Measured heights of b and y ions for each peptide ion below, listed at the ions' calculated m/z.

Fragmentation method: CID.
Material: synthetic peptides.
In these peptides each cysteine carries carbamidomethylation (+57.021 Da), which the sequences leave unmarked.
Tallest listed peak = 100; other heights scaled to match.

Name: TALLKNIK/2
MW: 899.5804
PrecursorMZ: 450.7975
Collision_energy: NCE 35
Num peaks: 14
147.113 4 y1
173.092 21 b2
260.197 2 y2
286.176 22 b3
364.755 100 y6^2+
374.240 12 y3
399.260 6 b4
400.274 27 y7^2+
502.335 33 y4
615.419 53 y5
641.398 3 b6
728.503 54 y6
754.482 15 b7
799.540 2 y7

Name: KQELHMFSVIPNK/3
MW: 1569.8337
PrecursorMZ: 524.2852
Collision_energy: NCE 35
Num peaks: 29
257.161 2 b2
261.156 5 y2
318.677 51 b5^2+
358.208 67 y3
384.197 34 b6^2+
386.203 10 b3
402.734 6 y7^2+
457.731 62 b7^2+
468.255 17 y8^2+
471.293 49 y4
499.287 33 b4
501.247 25 b8^2+
536.784 10 y9^2+
550.781 38 b9^2+
570.361 21 y5
593.326 45 y10^2+
607.324 54 b10^2+
636.346 62 b5
655.850 13 b11^2+
657.393 100 y6
712.871 66 b12^2+
721.877 41 y12^2+
767.387 7 b6
804.461 71 y7
914.455 1 b7
935.502 19 y8
1072.561 1 y9
1100.556 3 b9
1213.640 6 b10

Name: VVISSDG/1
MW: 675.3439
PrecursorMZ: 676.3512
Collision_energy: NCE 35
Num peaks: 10
191.066 2 y2
199.144 5 b2
278.098 4 y3
312.228 18 b3
365.130 40 y4
399.260 25 b4
478.214 87 y5
486.292 20 b5
577.283 2 y6
601.319 100 b6

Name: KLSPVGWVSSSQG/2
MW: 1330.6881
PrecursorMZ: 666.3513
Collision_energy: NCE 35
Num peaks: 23
204.098 3 y2
242.186 3 b2
291.130 5 y3
291.684 1 b6^2+
329.218 11 b3
378.162 4 y4
465.194 21 y5
525.340 19 b5
564.262 78 y6
564.806 15 b11^2+
582.361 5 b6
628.835 55 b12^2+
750.342 7 y7
768.440 100 b7
807.363 14 y8
867.509 55 b8
906.432 2 y9
954.541 14 b9
1003.484 26 y10
1041.573 10 b10
1090.516 8 y11
1128.605 13 b11
1203.600 2 y12

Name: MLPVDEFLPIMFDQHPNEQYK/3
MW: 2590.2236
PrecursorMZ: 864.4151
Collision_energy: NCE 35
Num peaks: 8
823.885 25 y13^2+
880.427 12 y14^2+
953.961 19 y15^2+
1018.483 12 y16^2+
1075.996 37 y17^2+
1077.505 12 b18^2+
1125.530 6 y18^2+
1174.057 100 y19^2+

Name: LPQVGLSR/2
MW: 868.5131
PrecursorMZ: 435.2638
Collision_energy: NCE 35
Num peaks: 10
175.119 2 y1
211.144 5 b2
262.151 7 y2
330.195 4 y6^2+
339.203 3 b3
375.235 2 y3
378.722 100 y7^2+
531.325 15 y5
659.383 20 y6
756.436 4 y7

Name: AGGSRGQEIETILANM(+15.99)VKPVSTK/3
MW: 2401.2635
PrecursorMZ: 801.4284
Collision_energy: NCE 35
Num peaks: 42
330.208 10 y6^2+
335.193 14 y3
429.220 5 b5
453.260 10 y8^2+
493.239 14 b10^2+
510.281 10 y9^2+
531.314 67 y5
543.762 38 b11^2+
545.800 14 y10^2+
600.304 19 b12^2+
602.342 19 y11^2+
614.300 10 b7
656.846 10 b13^2+
659.409 33 y6
692.365 19 b14^2+
709.408 33 y13^2+
743.343 29 b8
749.386 24 b15^2+
758.477 43 y7
773.929 100 y14^2+
822.904 33 b16^2+
856.427 24 b9
872.438 10 b17^2+
894.992 29 y16^2+
905.512 14 y8
936.486 19 b18^2+
985.470 57 b10
987.532 10 y18^2+
1019.555 38 y9
1034.546 29 b20^2+
1065.583 5 y19^2+
1078.062 10 b21^2+
1086.517 29 b11
1090.593 43 y10
1109.099 5 y20^2+
1128.586 19 b22^2+
1137.610 5 y21^2+
1199.601 38 b12
1203.677 24 y11
1312.686 19 b13
1383.723 14 b14
1497.766 5 b15

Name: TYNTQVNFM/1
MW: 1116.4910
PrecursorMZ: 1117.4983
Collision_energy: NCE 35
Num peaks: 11
379.161 3 b3
411.170 1 y3
480.209 5 b4
510.238 2 y4
608.267 17 b5
638.297 9 y5
707.336 41 b6
739.344 9 y6
821.379 17 b7
853.387 10 y7
968.447 100 b8